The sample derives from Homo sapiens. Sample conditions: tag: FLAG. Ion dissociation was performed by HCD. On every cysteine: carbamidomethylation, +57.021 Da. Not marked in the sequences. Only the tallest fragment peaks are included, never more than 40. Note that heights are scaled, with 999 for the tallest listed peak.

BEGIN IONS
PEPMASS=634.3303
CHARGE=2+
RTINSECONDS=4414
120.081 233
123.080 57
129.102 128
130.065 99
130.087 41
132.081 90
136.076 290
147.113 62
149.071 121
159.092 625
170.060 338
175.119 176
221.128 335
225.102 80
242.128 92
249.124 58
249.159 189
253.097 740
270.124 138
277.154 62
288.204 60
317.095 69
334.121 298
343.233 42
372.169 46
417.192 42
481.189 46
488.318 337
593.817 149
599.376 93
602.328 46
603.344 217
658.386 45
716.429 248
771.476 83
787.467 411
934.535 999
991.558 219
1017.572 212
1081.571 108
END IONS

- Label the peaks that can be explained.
  934.535 y8 | 159.092 imm. W | 787.467 y7 | 488.318 y4 | 334.121 b2 | 716.429 y6 | 120.081 imm. F | 603.344 y5 | 1017.572 y9-64 | 175.119 y1 | 270.124 b2-64 | 1081.571 y9 | 288.204 y2 | 481.189 b3 | 602.328 parent-64^2 | 417.192 b3-64

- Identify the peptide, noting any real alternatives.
  * WM(ox)FALDSIIR | confident

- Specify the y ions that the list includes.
  y1, y2, y4, y5, y6, y7, y8 and y9.